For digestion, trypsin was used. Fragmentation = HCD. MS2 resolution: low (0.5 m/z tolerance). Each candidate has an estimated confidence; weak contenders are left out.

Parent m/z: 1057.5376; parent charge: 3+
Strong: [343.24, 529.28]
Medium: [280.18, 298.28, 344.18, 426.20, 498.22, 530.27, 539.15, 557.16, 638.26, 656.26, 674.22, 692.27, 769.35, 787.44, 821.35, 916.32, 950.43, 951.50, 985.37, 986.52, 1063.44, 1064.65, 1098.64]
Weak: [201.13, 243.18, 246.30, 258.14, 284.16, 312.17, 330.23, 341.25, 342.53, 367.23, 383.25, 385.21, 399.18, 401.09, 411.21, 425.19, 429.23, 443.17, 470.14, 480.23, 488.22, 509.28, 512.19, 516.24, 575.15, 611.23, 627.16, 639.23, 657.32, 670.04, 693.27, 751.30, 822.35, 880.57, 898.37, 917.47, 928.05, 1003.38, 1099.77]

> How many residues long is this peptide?
It has 28 residues.

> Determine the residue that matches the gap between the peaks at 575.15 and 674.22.
A difference of 99.07 is observed; it matches valine (V), residue mass 99.07.

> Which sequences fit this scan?
SAVTESVLESIISPVTMSEFLEEYWPVK
Conf.: very strong

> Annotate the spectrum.
ion	m/z
y3	343.24
y4	529.28
y7	950.43
b7-18	656.26
y4 isotope	530.27
y8	1063.44
y6	821.35
y7 isotope	951.50
b10-18	985.37
y5	692.27
b9 or b18^2+	916.32
b8-18	769.35
b7	674.22
b8	787.44
b10-18 isotope	986.52
b6-18	557.16
b9-18	898.37
y4-17	512.19
y15^2+	928.05
b5-18	470.14
y6 isotope	822.35
b3	258.14
b6	575.15
b4-18	341.25
y2	246.30
b5	488.22
y5 isotope	693.27
b10	1003.38
y6^2+	411.21
b7-18 isotope	657.32

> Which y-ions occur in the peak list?
y2, y3, y4, y5, y6, y7, y8 and y15.